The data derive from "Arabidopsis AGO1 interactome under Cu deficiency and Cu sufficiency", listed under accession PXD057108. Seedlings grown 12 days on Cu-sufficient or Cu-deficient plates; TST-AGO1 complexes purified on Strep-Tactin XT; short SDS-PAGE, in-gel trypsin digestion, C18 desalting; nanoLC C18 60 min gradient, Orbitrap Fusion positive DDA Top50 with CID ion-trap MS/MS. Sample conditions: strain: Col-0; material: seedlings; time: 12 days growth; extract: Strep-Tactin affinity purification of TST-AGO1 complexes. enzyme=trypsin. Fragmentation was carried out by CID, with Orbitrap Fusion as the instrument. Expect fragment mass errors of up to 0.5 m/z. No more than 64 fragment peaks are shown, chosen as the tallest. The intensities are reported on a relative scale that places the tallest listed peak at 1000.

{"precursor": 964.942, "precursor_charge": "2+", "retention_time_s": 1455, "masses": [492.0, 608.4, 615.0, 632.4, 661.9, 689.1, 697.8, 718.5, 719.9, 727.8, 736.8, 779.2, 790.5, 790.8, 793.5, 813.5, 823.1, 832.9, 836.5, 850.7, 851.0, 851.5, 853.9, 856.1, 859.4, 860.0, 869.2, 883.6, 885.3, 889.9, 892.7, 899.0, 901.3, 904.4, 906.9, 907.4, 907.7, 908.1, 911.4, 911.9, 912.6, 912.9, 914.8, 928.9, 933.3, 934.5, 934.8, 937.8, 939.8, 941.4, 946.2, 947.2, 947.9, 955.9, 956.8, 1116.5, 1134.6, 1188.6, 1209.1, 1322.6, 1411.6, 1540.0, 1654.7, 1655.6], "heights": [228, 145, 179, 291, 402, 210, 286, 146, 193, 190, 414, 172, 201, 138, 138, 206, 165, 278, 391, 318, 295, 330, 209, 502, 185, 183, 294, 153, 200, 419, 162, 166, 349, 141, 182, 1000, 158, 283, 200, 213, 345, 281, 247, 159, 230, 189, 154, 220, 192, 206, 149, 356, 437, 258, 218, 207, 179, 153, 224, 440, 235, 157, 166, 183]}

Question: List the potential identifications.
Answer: DTKFDRENQNYNEQK
Confidence: high

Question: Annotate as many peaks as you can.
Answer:
661.9: y10++
907.4: y14++
955.9: parent-H2O++
1116.5: b9-H2O
1134.6: b9
1322.6: y10
1411.6: b11
1654.7: b13
1655.6: b13 M+1

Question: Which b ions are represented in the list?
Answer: b9, b11 and b13.

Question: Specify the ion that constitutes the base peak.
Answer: At m/z 907.4: y14++, corresponding to the last 14 residues (TKFDRENQNYNEQK), charge 2+.

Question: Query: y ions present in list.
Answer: y10 and y14.